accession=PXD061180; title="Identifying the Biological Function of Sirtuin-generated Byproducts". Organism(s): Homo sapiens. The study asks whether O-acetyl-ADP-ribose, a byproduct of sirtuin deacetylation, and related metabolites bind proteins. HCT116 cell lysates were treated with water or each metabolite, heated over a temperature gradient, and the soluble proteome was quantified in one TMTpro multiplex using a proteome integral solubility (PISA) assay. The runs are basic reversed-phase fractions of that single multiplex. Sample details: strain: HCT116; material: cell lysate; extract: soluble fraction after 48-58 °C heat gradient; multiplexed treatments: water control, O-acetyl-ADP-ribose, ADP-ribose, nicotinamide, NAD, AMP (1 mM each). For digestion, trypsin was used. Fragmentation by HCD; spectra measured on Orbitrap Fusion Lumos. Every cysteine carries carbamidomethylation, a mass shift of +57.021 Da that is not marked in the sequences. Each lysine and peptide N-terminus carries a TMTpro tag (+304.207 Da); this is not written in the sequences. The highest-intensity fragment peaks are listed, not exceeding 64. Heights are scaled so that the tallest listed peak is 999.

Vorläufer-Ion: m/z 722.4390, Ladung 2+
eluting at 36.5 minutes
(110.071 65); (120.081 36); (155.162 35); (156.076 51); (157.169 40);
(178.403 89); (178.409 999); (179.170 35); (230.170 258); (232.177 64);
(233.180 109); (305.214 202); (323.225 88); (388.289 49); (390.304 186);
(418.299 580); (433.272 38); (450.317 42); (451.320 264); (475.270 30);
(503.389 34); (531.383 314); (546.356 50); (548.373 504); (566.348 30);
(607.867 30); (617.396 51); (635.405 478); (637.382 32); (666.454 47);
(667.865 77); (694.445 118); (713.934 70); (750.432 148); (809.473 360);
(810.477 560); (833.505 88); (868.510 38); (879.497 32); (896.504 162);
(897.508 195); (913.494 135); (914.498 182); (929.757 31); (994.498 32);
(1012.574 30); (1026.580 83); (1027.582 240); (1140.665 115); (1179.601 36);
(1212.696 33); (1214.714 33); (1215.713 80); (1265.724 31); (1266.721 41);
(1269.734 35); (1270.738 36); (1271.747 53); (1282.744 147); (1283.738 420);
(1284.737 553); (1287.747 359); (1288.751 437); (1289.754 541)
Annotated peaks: whole tag 305.214, a1 390.304, b1 418.299, y1 451.320, a2 503.389, b2 531.383, y2 548.373, y3-H2O 617.396, y3 635.405, a3 666.454, b3 694.445, y4 750.432, b4 809.473, a5 868.510, b5 896.504, y5 913.494, y6 1026.580
Ranked matches:
1. LLYDSPK	99%
Modifications: only the fixed ones; Chemical formula: C55[13C]14H112N10[15N]4O18; Calculated monoisotopic mass: 1442.8630 Da; Share of listed intensity explained: 36%; Bond coverage: 6 of 6; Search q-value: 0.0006; Observed mass: 1442.863 Da